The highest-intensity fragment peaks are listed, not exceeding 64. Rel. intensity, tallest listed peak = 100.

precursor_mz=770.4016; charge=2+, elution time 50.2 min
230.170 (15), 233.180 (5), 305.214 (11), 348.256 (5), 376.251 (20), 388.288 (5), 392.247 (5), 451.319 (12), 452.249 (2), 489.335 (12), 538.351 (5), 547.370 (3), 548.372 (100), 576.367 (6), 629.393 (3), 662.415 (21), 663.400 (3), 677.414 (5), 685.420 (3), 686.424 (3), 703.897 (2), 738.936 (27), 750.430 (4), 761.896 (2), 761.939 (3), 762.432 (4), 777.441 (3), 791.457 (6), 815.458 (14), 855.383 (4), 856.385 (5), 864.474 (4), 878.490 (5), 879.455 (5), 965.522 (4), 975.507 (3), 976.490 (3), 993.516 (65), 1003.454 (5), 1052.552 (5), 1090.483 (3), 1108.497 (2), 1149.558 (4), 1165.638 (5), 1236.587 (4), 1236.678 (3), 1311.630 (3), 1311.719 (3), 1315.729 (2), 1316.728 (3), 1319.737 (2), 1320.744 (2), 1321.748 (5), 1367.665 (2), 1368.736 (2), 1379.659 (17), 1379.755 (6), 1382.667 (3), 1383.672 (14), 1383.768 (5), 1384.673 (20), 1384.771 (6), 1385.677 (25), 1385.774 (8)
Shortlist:
1) [TMTpro]-SSC[Carbamidomethyl]SEFSK[TMTpro] | highly likely, 90%
Modifications: a TMTpro tag on the N-terminus, carbamidomethylation on C3 and a TMTpro tag on K8
Elemental formula: C53[13C]14H108N12[15N]4O22S
Calculated mass: 1538.7896 Da
From protein: Dedicator of cytokinesis protein 7 (DOCK7, Q96N67)
Residues: 606-613
Neutral mass: 1538.789 Da
Identified fragments:
ion	m/z
intact tag	305.214
b1	392.247
y1	451.319
y2	538.351
y3	685.420
b5	855.383

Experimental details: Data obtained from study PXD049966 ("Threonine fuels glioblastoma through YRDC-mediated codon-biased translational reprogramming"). Derived from Homo sapiens. Recorded for this sample: strain: GSC456; material: glioblastoma stem cells; health: glioblastoma; fraction: 04. Proteins were cut into peptides with trypsin. Instrument = Orbitrap Fusion Lumos; fragmentation = HCD.